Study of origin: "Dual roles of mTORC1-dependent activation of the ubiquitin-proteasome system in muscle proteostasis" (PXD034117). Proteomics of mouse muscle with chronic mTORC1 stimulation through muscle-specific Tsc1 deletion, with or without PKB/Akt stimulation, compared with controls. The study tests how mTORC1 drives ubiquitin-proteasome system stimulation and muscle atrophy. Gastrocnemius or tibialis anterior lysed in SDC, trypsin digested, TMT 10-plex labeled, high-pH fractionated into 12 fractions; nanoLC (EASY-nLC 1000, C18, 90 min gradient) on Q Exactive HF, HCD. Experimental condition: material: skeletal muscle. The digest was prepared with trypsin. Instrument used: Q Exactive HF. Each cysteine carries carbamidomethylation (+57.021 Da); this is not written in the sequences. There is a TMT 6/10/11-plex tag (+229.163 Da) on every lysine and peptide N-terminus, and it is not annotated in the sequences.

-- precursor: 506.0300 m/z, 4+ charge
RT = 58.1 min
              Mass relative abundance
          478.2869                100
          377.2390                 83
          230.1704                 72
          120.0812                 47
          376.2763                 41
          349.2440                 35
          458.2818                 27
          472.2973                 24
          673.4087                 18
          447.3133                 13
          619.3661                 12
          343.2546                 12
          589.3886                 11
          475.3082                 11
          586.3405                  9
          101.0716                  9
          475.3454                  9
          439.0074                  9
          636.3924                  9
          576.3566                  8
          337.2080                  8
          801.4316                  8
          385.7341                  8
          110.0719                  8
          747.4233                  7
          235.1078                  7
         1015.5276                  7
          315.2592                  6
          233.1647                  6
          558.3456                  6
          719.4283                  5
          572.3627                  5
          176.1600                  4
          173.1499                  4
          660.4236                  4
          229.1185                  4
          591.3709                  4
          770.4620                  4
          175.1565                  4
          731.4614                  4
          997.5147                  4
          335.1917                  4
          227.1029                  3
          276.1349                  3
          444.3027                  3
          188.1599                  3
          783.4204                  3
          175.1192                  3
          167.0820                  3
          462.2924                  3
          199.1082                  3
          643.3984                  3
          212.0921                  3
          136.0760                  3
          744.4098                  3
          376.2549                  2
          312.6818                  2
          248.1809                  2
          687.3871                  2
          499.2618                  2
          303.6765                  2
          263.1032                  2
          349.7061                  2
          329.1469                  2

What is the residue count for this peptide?
The peptide is 15 residues long.

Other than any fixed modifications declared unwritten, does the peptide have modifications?
The answer is no.

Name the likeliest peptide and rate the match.
LDQTGGVDFQAANVK
Confidence: 0.90

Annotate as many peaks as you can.
101.07 -> imm(Q), 120.08 -> imm(F), 230.17 -> intact tag, 315.26 -> a1, 329.15 -> internal GGVD, 343.25 -> b1, 376.28 -> y1, 458.28 -> b2, 475.35 -> y2, 558.35 -> a3, 572.36 -> y3-NH3, 586.34 -> b3, 589.39 -> y3, 643.40 -> y4-NH3, 660.42 -> y4, 687.39 -> b4, 731.46 -> y5, 744.41 -> b5, 783.42 -> b6-H2O, 801.43 -> b6, 997.51 -> b8-H2O, 1015.53 -> b8

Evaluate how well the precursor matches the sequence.
By calculation the m/z is 506.0322, which means an error of -4.3 ppm.

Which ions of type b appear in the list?
b1, b2, b3, b4, b5, b6 and b8.

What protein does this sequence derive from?
Titin (Ttn, A2ASS6), residues 13959 to 13973.

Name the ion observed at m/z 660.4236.
m/z 660.4236 is labelled y4, which refers to the last 4 residues (ANVK), charge 1+.